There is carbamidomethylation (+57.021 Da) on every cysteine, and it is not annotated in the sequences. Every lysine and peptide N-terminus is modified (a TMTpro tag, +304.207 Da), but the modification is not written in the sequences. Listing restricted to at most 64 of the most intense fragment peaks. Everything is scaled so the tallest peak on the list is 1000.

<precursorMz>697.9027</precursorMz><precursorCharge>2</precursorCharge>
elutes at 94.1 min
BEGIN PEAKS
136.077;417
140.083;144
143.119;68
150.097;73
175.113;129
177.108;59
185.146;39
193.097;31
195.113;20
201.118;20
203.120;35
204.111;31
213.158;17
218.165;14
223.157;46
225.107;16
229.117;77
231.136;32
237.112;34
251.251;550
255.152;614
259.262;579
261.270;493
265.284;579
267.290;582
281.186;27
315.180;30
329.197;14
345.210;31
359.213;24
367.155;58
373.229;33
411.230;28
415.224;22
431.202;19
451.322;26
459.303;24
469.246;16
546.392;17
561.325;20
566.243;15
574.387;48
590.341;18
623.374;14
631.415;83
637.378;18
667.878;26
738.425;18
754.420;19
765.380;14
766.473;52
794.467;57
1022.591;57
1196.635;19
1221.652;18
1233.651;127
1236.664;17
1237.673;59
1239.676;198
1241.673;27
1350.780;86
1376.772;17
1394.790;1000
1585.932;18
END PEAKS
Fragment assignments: no assignments
Peptide call: no peptide assigned
Neutral mass: 1393.791 Da

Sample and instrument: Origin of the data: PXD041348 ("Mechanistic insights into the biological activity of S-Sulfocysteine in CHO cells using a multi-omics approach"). Derived from Cricetulus griseus. The sample: run type: fraction series; strain: CHO-K1 GS; material: cells; extract: tryptic peptides, high pH reversed-phase fraction; fraction: fraction 2. Enzymatic digestion was performed using trypsin. Instrument used: timsTOF Pro.